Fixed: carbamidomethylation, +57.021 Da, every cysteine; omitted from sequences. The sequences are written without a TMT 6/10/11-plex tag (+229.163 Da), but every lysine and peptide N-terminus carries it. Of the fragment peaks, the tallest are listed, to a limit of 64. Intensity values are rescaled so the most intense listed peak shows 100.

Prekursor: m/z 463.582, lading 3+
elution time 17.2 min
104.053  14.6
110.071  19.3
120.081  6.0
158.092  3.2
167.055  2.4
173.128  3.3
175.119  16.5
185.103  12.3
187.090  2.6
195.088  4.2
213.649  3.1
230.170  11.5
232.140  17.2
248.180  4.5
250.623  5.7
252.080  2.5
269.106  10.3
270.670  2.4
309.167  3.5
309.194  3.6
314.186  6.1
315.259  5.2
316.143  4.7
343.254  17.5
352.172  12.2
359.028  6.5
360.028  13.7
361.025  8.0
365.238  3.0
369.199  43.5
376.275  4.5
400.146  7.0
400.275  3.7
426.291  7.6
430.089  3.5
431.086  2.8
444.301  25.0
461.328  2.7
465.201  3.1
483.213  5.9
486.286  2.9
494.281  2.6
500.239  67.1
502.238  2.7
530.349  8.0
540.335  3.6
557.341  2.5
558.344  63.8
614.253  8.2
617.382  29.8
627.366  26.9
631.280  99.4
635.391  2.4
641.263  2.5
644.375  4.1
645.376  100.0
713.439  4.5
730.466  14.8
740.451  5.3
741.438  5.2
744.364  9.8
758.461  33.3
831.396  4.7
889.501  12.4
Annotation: {"104.053": "imm M", "110.071": "imm H", "158.092": "y1-NH3", "175.119": "y1", "185.103": "y3 2+", "195.088": "internal HG", "230.170": "tag ion", "232.140": "y2", "250.623": "y4 2+", "269.106": "internal MH", "315.259": "a1", "316.143": "y5 2+", "343.254": "b1", "352.172": "y3-NH3", "369.199": "y3", "400.146": "internal MMH", "426.291": "b2-H2O", "444.301": "b2", "483.213": "y4-NH3", "500.239": "y4", "530.349": "a3", "540.335": "b3-H2O", "558.344": "b3", "614.253": "y5-NH3", "617.382": "a4", "627.366": "b4-H2O", "631.280": "y5", "645.376": "b4", "730.466": "a5", "740.451": "b5-H2O", "741.438": "b5-NH3", "744.364": "y6", "758.461": "b5", "831.396": "y7", "889.501": "b6"}
Proposed peptides:
- LTNSLMMHGR (99%)
Mods: only the fixed ones; Theoretical neutral mass: 1387.7267 Da; Cleavages seen: 9 of 9; Taxon: Chaetomium thermophilum; Neutral mass: 1387.724 Da; Stretches of unproven order: none

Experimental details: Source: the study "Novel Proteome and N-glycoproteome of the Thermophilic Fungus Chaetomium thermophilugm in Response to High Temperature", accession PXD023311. Material from Thermochaetoides thermophila was analysed. Sample details: strain: CGMCC 3.17990; material: mycelium; medium: CCM medium; time: 3 days growth; temperature: 30, 50 and 55 °C mixed in one TMT set; fraction: 15. The proteins were cleaved with trypsin. Spectra were recorded on Q Exactive Plus using HCD fragmentation.